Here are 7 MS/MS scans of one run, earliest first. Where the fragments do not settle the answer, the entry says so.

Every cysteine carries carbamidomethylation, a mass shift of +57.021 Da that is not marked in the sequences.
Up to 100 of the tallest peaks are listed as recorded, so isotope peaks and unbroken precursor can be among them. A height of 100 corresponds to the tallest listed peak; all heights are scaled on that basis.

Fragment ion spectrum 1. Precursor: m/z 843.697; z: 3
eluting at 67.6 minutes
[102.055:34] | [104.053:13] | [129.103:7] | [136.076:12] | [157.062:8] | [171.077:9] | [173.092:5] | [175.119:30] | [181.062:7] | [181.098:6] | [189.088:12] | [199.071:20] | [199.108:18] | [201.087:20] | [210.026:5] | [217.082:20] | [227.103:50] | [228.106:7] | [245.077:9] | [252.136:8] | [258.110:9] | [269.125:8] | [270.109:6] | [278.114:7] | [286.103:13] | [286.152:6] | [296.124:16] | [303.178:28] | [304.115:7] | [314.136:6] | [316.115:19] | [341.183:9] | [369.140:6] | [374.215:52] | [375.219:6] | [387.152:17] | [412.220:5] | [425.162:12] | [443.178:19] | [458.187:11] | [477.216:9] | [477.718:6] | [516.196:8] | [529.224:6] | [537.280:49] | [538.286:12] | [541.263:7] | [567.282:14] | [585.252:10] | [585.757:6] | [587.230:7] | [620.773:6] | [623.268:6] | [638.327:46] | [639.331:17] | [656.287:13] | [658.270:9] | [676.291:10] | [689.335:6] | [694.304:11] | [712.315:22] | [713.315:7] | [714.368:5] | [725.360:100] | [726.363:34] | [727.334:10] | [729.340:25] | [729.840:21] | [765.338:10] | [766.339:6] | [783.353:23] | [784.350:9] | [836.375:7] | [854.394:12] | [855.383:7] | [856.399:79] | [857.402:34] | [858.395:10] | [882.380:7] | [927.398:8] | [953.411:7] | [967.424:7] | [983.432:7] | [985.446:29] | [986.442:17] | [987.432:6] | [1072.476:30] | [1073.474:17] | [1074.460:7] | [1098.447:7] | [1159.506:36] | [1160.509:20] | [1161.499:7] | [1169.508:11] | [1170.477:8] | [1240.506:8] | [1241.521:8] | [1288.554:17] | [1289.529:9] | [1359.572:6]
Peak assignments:
ion	m/z
y1+	175.119
y2+	303.178
y3+	374.215
y4+	537.280
y5+	638.327
y6+	725.360
y7+	856.399
y8+	985.446
y9+	1072.476
y10+	1159.506
y11+	1288.554
b2+	217.082
b3+	314.136
b4+	443.178
b7+	712.315
b8+	783.353
b9+	854.394
b10+	983.432
y2-NH3+	286.152
y8-H2O+	967.424
b2-H2O+	199.071
b3-H2O+	296.124
b6-H2O+	623.268
b7-H2O+	694.304
b8-H2O+	765.338
b9-H2O+	836.375
a1+	102.055
a2+	189.088
int TA	173.092
int PT-H2O	181.098
int PT	199.108
int AE	201.087
int PE	227.103
int ED	245.077
int DAA	258.110
int ESS-H2O	286.103
int ESS	304.115
int AED	316.115
int PTAA	341.183
int AAED	387.152
int PTAAA	412.220
int PTAAAE	541.263
int PEPTAA	567.282
imm M	104.053
imm Y	136.076
int PE isotope	228.106
y3+ isotope	375.219
y4+ isotope	538.286
y5+ isotope	639.331
b7+ isotope	713.315
y6+ isotope	726.363
b8-H2O+ isotope	766.339
b8+ isotope	784.350
y7+ isotope	857.402
y8+ isotope	986.442
y9+ isotope	1073.474
y10+ isotope	1160.509
Peptide matches:
  ESPEPTAAAEDAAESSEMSTYAQR as its M+1 isotope 99%
Bonds covered: 18 of 23; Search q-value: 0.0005; Organism: Marchantia polymorpha

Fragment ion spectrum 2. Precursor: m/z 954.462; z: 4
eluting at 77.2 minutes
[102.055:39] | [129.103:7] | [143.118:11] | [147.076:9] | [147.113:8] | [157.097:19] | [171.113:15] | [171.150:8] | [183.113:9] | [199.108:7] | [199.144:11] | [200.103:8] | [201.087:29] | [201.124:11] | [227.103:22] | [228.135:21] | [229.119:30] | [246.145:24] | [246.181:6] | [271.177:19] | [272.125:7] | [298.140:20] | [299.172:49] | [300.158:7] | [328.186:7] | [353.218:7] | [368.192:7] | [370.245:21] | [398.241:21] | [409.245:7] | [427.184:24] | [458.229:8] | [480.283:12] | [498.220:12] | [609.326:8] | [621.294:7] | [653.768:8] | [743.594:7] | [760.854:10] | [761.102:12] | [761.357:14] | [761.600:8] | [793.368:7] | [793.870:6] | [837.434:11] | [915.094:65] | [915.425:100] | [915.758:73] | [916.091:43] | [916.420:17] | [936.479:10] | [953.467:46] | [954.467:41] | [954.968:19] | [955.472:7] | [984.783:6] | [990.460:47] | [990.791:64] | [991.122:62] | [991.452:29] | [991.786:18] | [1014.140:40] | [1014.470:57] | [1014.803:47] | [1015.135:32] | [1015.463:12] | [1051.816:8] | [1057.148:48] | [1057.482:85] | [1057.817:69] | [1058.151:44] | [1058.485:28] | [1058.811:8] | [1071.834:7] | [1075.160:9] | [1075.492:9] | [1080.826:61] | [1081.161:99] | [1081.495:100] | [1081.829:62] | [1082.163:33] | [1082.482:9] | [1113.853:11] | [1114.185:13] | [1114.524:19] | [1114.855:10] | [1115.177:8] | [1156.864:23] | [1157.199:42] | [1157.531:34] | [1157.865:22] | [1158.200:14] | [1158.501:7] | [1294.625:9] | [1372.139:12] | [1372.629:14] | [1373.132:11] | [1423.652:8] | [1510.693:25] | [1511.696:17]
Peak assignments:
ion	m/z
y2+	147.076
y3+	246.145
b11++	653.768
b25++	1372.139
b25+++	915.094
b27+++	990.460
b28+++	1014.140
b29+++	1057.148
b30+++	1080.826
b31+++	1113.853
b32+++	1156.864
y3-H2O+	228.135
int VGD	272.125
int AEP	298.140
int EAV	300.158
int VEV	328.186
int GAKI	370.245
int AEPE	427.184
int PEAEA	498.220
imm E	102.055
b25+++ isotope	915.425
b25+++ 2nd isotope	915.758
b25+++ 3rd isotope	916.091
b27+++ isotope	990.791
b27+++ 2nd isotope	991.122
b27+++ 3rd isotope	991.452
b28+++ isotope	1014.470
b28+++ 2nd isotope	1014.803
b28+++ 3rd isotope	1015.135
b29+++ isotope	1057.482
b29+++ 2nd isotope	1057.817
b29+++ 3rd isotope	1058.151
b30+++ isotope	1081.161
b30+++ 2nd isotope	1081.495
b30+++ 3rd isotope	1081.829
b31+++ isotope	1114.185
b31+++ 2nd isotope	1114.524
b31+++ 3rd isotope	1114.855
b32+++ isotope	1157.199
b32+++ 2nd isotope	1157.531
b32+++ 3rd isotope	1157.865
b25++ isotope	1372.629
b25++ 2nd isotope	1373.132
Peptide matches:
  LM[+15.9949]EVHGDYSEEVGAKIERPVGDDAEPEAEAVEVVGA as its M+2 isotope 80%

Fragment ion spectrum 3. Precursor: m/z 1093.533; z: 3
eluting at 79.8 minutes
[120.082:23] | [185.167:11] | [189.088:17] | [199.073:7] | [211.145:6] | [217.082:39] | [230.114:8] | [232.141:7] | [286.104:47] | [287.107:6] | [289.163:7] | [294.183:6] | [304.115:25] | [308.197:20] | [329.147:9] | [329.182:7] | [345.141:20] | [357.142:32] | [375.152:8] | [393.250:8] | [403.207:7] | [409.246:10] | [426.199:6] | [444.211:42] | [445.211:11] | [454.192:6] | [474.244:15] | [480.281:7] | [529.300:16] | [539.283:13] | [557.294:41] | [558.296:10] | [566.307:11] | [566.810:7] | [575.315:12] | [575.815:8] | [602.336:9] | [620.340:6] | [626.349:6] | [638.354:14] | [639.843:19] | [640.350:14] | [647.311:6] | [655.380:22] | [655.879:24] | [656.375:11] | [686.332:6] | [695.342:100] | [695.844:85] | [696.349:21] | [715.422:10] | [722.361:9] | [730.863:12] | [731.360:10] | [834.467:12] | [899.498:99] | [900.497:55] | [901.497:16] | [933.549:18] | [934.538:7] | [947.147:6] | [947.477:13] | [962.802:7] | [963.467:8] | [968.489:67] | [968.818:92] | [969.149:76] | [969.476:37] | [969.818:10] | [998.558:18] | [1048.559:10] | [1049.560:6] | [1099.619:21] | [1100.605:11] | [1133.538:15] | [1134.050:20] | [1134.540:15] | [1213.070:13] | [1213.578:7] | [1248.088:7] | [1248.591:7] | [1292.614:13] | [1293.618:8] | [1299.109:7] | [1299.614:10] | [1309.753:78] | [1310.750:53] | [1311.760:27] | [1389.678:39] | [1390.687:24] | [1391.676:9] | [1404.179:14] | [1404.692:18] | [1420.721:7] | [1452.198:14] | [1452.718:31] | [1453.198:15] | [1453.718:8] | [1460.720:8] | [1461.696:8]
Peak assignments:
ion	m/z
y2+	232.141
y3+	289.163
y4+	403.207
y5+	474.244
y6+	602.336
y7+	715.422
y12+	1292.614
y13+	1389.678
y13++	695.342
y14+	1460.720
y14++	730.863
y21++	1133.538
y24++	1248.088
y28++	1452.198
b2+	217.082
b3+	304.115
b4+	375.152
y13-H2O++	686.332
y14-NH3++	722.361
b2-H2O+	199.073
b3-H2O+	286.104
b4-H2O+	357.142
b5-H2O+	454.192
a2+	189.088
int TAG	230.114
int PPI	308.197
int PPIT	409.246
int PPSY	445.211
int PPITA	480.281
imm F	120.082
b3-H2O+ isotope	287.107
y13++ isotope	695.844
y13++ 2nd isotope	696.349
y14++ isotope	731.360
y21++ isotope	1134.050
y24++ isotope	1248.591
y12+ isotope	1293.618
y13+ isotope	1390.687
Peptide matches:
  SESAPPITAGTPVVDTFM[+15.9949]APPSYDDIKANGGR as its M+1 isotope 99%
Bonds covered: 14 of 31; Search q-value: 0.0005

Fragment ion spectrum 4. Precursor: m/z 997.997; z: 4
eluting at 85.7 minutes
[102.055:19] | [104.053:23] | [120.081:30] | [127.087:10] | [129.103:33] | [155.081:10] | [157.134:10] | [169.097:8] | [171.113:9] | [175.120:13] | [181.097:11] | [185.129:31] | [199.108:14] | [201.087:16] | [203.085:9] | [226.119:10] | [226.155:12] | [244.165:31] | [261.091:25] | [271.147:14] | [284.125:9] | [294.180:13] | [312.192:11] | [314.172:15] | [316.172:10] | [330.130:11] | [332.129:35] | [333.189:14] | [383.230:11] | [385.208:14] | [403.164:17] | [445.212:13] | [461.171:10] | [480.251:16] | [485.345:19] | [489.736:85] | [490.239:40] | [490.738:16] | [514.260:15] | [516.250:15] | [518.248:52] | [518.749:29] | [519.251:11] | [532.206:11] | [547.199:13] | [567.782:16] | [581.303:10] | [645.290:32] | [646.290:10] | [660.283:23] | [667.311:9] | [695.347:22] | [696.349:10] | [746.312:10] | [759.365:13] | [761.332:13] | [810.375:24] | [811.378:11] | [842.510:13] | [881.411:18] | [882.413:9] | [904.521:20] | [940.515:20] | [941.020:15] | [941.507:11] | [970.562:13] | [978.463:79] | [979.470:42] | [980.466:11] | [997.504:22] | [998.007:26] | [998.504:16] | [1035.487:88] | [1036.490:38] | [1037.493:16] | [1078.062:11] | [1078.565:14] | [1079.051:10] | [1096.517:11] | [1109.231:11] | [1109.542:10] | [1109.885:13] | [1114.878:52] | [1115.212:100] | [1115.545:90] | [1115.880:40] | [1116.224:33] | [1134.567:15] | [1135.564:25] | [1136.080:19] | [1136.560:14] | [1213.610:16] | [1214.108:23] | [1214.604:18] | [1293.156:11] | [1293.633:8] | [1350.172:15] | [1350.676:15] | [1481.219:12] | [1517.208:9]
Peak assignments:
ion	m/z
y2+	244.165
y4+	485.345
y7+	842.510
y8+	970.562
y16++	940.515
y19++	1078.062
y20++	1135.564
y22++	1213.610
y25++	1350.172
y31+++	1114.878
b2+	185.129
b3+	316.172
b4+	445.212
b5+	516.250
b6+	645.290
y1-H2O+	129.103
y2-H2O+	226.155
a2+	157.134
int PTL-H2O	294.180
int PTL	312.192
int EAE	330.130
int AME	332.129
int PTLA	383.230
int AMEA	403.164
int MEAE	461.171
imm E	102.055
imm M	104.053
imm F	120.081
b6+ isotope	646.290
y16++ isotope	941.020
y19++ isotope	1078.565
y31+++ isotope	1115.212
y31+++ 2nd isotope	1115.545
y31+++ 3rd isotope	1115.880
y22++ isotope	1214.108
y22++ 2nd isotope	1214.604
y25++ isotope	1350.676
Peptide matches:
  LAMEAEPTLANFDSAGVDSGMPKDVENNIQLEDLKPK as its M+2 isotope 70%
  LAMEAEPTLAN[+0.9840]FDSAGVDSGMPKDVENNIQLEDLKPK as its M+1 isotope 15%
A deamidated peptide is hard to tell from a heavier isotope of the unmodified one.

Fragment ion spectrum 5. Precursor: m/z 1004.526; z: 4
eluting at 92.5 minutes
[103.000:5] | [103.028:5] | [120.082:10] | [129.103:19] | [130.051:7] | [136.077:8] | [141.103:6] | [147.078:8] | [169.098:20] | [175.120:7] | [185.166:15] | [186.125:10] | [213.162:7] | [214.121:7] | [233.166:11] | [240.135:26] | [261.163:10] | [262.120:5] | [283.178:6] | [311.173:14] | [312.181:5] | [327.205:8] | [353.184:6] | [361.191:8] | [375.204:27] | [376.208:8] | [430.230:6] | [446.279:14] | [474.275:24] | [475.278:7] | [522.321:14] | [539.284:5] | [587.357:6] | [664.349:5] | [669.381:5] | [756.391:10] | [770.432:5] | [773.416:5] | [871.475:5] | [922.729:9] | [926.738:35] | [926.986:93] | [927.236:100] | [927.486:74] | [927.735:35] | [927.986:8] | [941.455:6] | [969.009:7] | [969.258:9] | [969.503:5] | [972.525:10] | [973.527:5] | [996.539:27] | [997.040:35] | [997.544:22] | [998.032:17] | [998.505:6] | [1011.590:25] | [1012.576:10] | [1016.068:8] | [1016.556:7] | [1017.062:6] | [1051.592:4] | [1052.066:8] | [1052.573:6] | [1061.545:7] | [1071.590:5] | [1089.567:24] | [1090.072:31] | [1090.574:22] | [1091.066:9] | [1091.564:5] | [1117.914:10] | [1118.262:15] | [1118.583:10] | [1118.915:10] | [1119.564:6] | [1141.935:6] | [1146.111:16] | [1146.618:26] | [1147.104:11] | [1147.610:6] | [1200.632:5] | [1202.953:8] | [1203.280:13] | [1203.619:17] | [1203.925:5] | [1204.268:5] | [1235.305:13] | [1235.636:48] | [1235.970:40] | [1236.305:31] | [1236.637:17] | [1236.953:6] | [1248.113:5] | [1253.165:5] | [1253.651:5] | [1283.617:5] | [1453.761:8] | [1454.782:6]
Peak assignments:
ion	m/z
y1+	175.120
y9+	1011.590
y18++	1016.068
y19++	1051.592
y31+++	1117.914
y34+++	1202.953
y35+++	1235.305
b3+	240.135
b4+	311.173
a4+	283.178
imm Y	136.077
y34+++ isotope	1203.280
y34+++ 2nd isotope	1203.619
y35+++ isotope	1235.636
y35+++ 2nd isotope	1235.970
y35+++ 3rd isotope	1236.305
Peptide matches:
  AAPAPPSAPSTSYNATSEVLAHAIEIQEAKPEEAIAILR as its M+1 isotope 75%
  AAPAPPSAPSTSYN[+0.9840]ATSEVLAHAIEIQEAKPEEAIAILR 10%
A deamidated peptide is hard to tell from a heavier isotope of the unmodified one.

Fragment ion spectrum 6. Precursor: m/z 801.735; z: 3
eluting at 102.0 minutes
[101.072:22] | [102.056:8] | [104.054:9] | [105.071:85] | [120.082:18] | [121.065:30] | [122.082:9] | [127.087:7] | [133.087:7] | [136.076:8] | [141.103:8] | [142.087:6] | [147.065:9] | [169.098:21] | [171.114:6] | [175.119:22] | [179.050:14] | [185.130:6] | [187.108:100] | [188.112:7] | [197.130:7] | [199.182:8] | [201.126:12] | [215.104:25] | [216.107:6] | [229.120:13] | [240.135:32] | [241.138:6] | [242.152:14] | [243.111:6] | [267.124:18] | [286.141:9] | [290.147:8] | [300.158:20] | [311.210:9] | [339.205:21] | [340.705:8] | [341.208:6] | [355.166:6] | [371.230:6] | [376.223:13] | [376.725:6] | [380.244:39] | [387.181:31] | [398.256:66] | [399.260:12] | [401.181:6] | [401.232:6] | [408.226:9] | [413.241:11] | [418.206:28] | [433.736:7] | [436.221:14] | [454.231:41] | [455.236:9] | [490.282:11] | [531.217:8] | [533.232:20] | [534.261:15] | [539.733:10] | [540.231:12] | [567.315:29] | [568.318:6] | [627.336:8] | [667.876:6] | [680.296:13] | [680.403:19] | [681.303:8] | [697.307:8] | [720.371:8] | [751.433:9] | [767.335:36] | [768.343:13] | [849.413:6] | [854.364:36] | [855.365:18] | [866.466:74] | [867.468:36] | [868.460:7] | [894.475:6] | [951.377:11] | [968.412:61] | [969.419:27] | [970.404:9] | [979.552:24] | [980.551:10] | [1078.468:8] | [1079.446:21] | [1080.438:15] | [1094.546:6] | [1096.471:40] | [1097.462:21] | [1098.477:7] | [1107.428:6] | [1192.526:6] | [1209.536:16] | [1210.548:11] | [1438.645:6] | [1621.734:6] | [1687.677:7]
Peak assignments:
ion	m/z
y1+	175.119
y2+	290.147
y3+	418.206
y4+	533.232
y4++	267.124
y5+	680.296
y6+	767.335
y7+	854.364
y8+	968.412
y9+	1096.471
y20++	1094.546
b2+	215.104
b5+	454.231
y3-NH3+	401.181
y8-NH3+	951.377
y9-H2O+	1078.468
y9-NH3+	1079.446
y9-H2O++	539.733
y9-NH3++	540.231
y10-NH3+	1192.526
b5-H2O+	436.221
a2+	187.108
int PAA	240.135
int AAV	242.152
int AVD	286.141
int LAD	300.158
int VPAA	339.205
int DILA	413.241
int PAAVDI	567.315
imm Q	101.072
imm F	120.082
a2+ isotope	188.112
b2+ isotope	216.107
int PAA isotope	241.138
b5+ isotope	455.236
int PAAVDI isotope	568.318
y5+ isotope	681.303
y6+ isotope	768.343
y7+ isotope	855.365
y8+ isotope	969.419
Peptide matches:
  DVPAAVDILADILQNSSFDQDR as its M+1 isotope 99%
Bonds covered: 11 of 21; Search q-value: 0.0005; Organism: Marchantia polymorpha

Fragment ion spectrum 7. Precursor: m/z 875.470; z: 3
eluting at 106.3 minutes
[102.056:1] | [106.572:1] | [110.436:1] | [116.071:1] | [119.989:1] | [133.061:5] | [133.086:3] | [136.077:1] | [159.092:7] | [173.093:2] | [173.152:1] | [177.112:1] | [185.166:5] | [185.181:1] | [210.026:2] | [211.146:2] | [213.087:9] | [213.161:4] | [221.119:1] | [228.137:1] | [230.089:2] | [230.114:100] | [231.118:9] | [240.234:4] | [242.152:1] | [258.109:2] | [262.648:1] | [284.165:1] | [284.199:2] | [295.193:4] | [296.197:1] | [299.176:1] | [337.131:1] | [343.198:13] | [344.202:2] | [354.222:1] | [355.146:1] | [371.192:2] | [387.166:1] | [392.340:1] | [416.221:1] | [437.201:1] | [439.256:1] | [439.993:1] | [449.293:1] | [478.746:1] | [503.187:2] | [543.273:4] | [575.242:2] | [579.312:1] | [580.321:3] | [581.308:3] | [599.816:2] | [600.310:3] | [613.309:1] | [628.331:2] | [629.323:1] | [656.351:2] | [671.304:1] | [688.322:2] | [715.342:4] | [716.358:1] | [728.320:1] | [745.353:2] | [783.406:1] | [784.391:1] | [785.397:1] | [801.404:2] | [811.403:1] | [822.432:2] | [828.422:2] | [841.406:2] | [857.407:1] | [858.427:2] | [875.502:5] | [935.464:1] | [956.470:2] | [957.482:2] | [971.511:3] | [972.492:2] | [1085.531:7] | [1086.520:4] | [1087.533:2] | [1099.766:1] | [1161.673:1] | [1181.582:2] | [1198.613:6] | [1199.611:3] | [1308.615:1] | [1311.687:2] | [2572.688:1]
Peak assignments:
ion	m/z
y1+	133.061
y2+	230.114
y3+	343.198
b2+	213.161
b5+	600.310
b6+	715.342
b7+	828.422
b9+	1085.531
b10+	1198.613
b11+	1311.687
y2-NH3+	213.087
y4-NH3+	439.256
b7-NH3+	811.403
b10-NH3+	1181.582
a2+	185.166
int LP	211.146
int IQ	242.152
int QE	258.109
int IGI	284.199
int IQE	371.192
int NSGQ	387.166
int WNSD	503.187
imm E	102.056
imm W	159.092
y2+ isotope	231.118
y3+ isotope	344.202
b10+ isotope	1199.611
Peptide matches:
  IVWNSDIQEIILSTNSGQIGILPN 90%
Bonds covered: 10 of 23; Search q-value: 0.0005; Organism: Marchantia polymorpha

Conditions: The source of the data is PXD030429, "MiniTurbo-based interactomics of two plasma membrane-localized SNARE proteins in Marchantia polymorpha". The sample analysed here came from Marchantia polymorpha. The study sets up miniTurbo-based proximity biotin labelling in the liverwort Marchantia polymorpha, using the plasma membrane SNARE proteins MpSYP12A and MpSYP13B as baits. Streptavidin pulldowns are compared with a Myc co-immunoprecipitation approach to identify candidate interactors of each SNARE. Protease for the digest: trypsin. Instrument: Q Exactive; fragmentation: HCD.